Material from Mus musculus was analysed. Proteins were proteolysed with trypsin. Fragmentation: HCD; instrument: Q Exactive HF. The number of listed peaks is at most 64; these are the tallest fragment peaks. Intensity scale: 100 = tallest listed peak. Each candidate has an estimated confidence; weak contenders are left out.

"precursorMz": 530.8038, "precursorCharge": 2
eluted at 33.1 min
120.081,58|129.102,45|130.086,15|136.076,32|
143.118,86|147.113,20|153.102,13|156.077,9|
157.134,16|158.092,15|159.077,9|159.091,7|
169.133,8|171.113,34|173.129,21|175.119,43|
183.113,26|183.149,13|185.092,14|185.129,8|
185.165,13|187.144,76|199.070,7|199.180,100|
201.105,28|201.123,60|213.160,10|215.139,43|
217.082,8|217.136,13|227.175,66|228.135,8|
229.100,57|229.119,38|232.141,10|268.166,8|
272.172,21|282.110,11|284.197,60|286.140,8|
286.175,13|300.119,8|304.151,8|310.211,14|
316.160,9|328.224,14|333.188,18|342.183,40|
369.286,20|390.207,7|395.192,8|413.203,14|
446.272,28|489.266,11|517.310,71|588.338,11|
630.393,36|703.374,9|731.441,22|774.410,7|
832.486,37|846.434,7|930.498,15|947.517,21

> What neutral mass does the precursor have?
Neutral mass = 2 × (m/z − 1.00728) = 1059.593 Da.

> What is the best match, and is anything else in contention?
IDTTLAITGR (prob. 0.99)

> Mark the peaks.
- 158.092: y1-NH3
- 175.119: y1
- 201.123: a2
- 229.119: b2
- 232.141: y2
- 268.166: int(TLA-H2O)
- 286.175: int(TLA)
- 316.160: y3-NH3
- 333.188: y3
- 413.203: b4-H2O
- 446.272: y4
- 517.310: y5
- 630.393: y6
- 731.441: y7
- 832.486: y8
- 930.498: y9-NH3
- 947.517: y9